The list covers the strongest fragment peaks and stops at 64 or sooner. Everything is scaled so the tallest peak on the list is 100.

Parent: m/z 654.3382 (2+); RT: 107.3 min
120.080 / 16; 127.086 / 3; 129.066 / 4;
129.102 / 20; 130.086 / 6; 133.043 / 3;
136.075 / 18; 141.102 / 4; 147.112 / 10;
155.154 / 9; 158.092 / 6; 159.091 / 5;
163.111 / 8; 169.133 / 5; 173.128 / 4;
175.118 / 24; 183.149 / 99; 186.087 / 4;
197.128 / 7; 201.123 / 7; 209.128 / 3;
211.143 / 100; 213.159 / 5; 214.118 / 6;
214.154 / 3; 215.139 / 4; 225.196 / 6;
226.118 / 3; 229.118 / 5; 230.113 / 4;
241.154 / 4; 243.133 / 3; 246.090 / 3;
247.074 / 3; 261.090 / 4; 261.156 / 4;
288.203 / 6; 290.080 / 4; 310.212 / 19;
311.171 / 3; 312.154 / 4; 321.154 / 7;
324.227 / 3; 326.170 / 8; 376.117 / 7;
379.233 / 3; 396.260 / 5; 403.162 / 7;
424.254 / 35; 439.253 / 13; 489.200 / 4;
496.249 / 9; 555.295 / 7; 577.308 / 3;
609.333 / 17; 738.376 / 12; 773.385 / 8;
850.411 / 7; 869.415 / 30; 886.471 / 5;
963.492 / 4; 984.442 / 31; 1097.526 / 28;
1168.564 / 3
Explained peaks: 136.075 (imm Y), 158.092 (y(1)-NH3), 173.128 (internal-IS-CO), 175.118 (y(1)), 183.149 (a(2)), 201.123 (internal-IS), 211.143 (b(2)), 215.139 (internal-EI-CO), 229.118 (internal-LD), 243.133 (internal-EI), 247.074 (internal-DM), 261.090 (internal-ME), 321.154 (y(2)-NH3), 324.227 (b(3)), 376.117 (internal-DME), 439.253 (b(4)), 489.200 (internal-LDME), 496.249 (y(4)), 609.333 (y(5)), 738.376 (y(6)), 869.415 (y(7)), 984.442 (y(8)), 1097.526 (y(9)), 1168.564 (y(10))
Match: [+26.0157]-LALDMEISAYR
Probability: 0.85
PTMs: an acetaldehyde adduct on the N-terminus; Error: +2.1 ppm; Cleavages seen: 8 of 10; Order not fixed by the main ion series: S8-Y10

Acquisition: In terms of species, the sample is from Homo sapiens. The sample: strain: OCI-AML5; material: cells. Cleaved with trypsin. Instrument: Q Exactive HF; fragmentation: HCD.